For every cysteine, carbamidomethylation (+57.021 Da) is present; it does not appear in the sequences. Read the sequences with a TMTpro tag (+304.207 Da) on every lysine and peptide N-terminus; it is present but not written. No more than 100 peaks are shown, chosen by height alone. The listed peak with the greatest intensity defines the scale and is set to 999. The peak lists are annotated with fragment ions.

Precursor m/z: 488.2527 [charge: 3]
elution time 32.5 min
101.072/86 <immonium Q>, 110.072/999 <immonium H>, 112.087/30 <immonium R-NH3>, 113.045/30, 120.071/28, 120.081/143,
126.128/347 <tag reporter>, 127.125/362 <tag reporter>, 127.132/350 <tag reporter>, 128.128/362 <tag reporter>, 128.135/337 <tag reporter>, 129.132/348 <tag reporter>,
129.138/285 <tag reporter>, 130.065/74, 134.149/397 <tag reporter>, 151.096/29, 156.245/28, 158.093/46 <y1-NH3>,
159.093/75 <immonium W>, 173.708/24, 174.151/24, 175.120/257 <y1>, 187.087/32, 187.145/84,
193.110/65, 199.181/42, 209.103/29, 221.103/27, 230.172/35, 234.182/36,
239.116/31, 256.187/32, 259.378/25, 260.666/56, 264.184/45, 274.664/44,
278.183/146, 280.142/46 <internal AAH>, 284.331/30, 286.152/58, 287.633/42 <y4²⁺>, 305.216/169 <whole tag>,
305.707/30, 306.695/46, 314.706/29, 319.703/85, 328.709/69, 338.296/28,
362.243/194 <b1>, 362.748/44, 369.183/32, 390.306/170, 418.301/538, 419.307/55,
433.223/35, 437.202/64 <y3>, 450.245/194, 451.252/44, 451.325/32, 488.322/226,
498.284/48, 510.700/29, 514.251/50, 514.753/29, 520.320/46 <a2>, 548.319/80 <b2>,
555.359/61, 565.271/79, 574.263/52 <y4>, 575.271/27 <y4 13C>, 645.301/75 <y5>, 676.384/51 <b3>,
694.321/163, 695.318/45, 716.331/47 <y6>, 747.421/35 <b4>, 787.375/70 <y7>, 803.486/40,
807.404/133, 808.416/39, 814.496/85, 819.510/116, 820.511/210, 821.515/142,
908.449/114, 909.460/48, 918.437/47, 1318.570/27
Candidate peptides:
1) GWQAAAHMMR (0.99)
Monoisotopic mass: 1461.7294 Da
Bond coverage: 8 of 9
Source protein: Protein phosphatase 1 regulatory subunit 37 (Ppp1r37, Q8BKR5)
Taxon: Mus musculus
Order not fixed by the main ion series: none
Probably co-isolated: IHTLEDFQR, charge 3, m/z 488.27; its peaks: 450.245 = y3; 555.359 = b2; 694.321 = y5; 807.404 = y6; 908.449 = y7

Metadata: The sample was prepared from Mus musculus. Sample conditions: material: medial prefrontal cortex. The protease used was trypsin. Mass spectrometer: Orbitrap Fusion Lumos.